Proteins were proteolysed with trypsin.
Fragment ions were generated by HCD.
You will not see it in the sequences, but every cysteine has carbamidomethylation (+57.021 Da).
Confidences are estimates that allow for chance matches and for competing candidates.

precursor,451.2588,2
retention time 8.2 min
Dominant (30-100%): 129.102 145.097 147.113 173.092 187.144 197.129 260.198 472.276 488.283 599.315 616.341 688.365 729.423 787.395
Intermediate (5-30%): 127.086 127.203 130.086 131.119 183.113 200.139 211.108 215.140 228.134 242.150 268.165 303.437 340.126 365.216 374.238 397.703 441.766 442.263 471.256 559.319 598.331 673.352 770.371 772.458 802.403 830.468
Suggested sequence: ATLQNNLK, probability 99%
Modifications: none
Molecular formula: C38H68N12O13
Share of listed intensity explained: 69%
Backbone bonds with an ion: 7 of 7
Labelled peaks: y6 (729.423), y5 (616.341), y4 (488.283), a2 (145.097), y5-17 (599.315), y1-18 (129.102), int. TL-28 (187.144), b2 (173.092), y1 (147.113), y2 (260.198), int. TL-18 (197.129), int. TL (215.140), y1-17 (130.086), int. NL (228.134), y6^2 (365.216), int. LQ (242.150), y4-17 (471.256), int. NL-28 (200.139), y7 (830.468), b3-18 (268.165), y3 (374.238)